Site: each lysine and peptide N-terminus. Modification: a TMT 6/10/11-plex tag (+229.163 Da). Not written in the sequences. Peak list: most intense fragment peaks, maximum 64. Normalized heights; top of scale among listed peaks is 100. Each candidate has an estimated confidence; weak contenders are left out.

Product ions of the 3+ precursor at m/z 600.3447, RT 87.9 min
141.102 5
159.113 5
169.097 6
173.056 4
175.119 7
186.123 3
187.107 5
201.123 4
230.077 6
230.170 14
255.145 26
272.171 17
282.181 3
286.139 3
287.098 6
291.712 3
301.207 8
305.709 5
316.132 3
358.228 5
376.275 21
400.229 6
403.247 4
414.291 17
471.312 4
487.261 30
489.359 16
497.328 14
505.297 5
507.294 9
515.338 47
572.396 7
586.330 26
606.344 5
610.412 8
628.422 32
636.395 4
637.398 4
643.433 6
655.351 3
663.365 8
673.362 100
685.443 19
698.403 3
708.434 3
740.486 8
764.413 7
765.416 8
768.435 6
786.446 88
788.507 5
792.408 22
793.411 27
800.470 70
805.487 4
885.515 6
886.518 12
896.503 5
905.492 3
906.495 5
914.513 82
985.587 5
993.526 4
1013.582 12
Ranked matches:
1. ALTLGDNVLSVSQPR [0.99]
Error: -1.6 ppm
Matched intensity: 76%
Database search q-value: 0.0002
From protein: DNA-binding protein modulo (mod, P13469)
Residues: 236-250
Species: Drosophila melanogaster
Neutral mass: 1798.012 Da
Residues the ladder does not order: none
What each peak is: 159.113 -> internal SV-28, 169.097 -> internal SV-18, 173.056 -> internal GD, 175.119 -> y1, 187.107 -> internal SV, 201.123 -> internal LS, 230.077 -> internal DN, 230.170 -> intact tag, 255.145 -> y2-17, 272.171 -> y2, 286.139 -> internal LGD, 287.098 -> internal GDN, 301.207 -> b1, 400.229 -> y3, 414.291 -> b2, 487.261 -> y4, 497.328 -> b3-18, 515.338 -> b3, 586.330 -> y5, 610.412 -> b4-18, 628.422 -> b4, 655.351 -> y6-18, 673.362 -> y6, 685.443 -> b5, 768.435 -> y7-18, 786.446 -> y7, 800.470 -> b6, 885.515 -> y8, 886.518 -> a7, 896.503 -> b7-18, 914.513 -> b7, 985.587 -> a8, 1013.582 -> b8
Probable co-eluting peptide: GAFTGEISPAM(+15.99)LK [z=3] - 358.228 -> b2, 376.275 -> y1, 489.359 -> y2, 505.297 -> b3, 606.344 -> b4, 636.395 -> y3, 663.365 -> b5, 792.408 -> b6, 905.492 -> b7

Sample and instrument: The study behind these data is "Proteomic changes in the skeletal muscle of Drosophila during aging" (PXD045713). The origin of the sample is Drosophila melanogaster. Experimental condition: run type: fraction series; strain: w1118; material: thorax (skeletal muscle), male; mixed conditions: age 1 week and 8 weeks; fraction: 1. Peptides were generated by digestion with trypsin. Recorded with HCD fragmentation (instrument: Orbitrap Fusion).